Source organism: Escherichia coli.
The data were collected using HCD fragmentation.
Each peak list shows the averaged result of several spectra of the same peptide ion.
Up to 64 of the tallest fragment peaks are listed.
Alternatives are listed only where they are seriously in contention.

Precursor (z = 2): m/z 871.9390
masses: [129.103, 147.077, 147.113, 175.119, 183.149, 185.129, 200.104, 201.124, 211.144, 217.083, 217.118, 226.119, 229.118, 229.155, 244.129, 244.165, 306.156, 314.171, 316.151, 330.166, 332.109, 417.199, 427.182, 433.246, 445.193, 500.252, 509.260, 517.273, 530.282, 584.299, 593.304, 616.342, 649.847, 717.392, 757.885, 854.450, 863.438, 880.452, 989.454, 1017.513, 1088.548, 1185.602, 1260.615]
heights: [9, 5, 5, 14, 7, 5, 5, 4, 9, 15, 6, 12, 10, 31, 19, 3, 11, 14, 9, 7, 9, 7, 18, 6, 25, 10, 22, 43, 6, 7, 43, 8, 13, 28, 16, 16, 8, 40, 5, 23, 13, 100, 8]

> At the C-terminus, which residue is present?
R, that is, arginine.

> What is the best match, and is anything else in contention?
* LDSELPAHYTVPTGSR 99%

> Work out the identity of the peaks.
175.119 = y1, 183.149 = LP-CO internal, 201.124 = a2, 211.144 = LP internal, 217.083 = SE internal, 229.118 = b2, 306.156 = PAH internal, 316.151 = b3, 330.166 = SEL internal, 332.109 = DSE internal, 417.199 = a4, 427.182 = b4-H2O, 445.193 = b4, 500.252 = y5-NH3, 509.260 = y9++, 517.273 = y5, 584.299 = y11-H2O++, 593.304 = y11++, 616.342 = y6, 649.847 = y12++, 717.392 = y7, 757.885 = y14++, 880.452 = y8, 1017.513 = y9, 1088.548 = y10, 1185.602 = y11

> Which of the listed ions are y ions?
y1, y5, y6, y7, y8, y9, y10, y11, y12 and y14.

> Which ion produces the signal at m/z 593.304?
The peak at m/z 593.304 comes from y11++, that is, the last 11 residues (PAHYTVPTGSR), charge 2+.